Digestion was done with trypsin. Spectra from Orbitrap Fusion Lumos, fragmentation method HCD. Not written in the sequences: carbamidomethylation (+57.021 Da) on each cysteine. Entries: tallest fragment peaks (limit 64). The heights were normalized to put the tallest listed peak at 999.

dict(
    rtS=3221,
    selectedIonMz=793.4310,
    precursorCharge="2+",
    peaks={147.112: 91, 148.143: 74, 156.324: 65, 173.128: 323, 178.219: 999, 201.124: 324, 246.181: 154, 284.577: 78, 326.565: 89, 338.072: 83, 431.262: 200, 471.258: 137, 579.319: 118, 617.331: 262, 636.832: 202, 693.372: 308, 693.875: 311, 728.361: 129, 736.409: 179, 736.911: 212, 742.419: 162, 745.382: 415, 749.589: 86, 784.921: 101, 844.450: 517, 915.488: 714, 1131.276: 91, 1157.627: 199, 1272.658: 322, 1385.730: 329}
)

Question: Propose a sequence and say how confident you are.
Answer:
1. TVLDK[GG]AVQADGQVK (prob. 99%)

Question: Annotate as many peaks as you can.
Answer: 147.112 is y1; 173.128 is a2; 201.124 is b2; 246.181 is y2; 431.262 is y4; 471.258 is LDK[GG] internal; 579.319 is y10^2+; 617.331 is y6; 636.832 is y11^2+; 693.372 is y12^2+; 693.875 is y12^2+ isotope; 728.361 is y7-NH3; 742.419 is b6; 745.382 is y7; 784.921 is prec-NH3^2+; 844.450 is y8; 915.488 is y9; 1157.627 is y10; 1272.658 is y11; 1385.730 is y12

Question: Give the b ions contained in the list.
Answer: b2 and b6.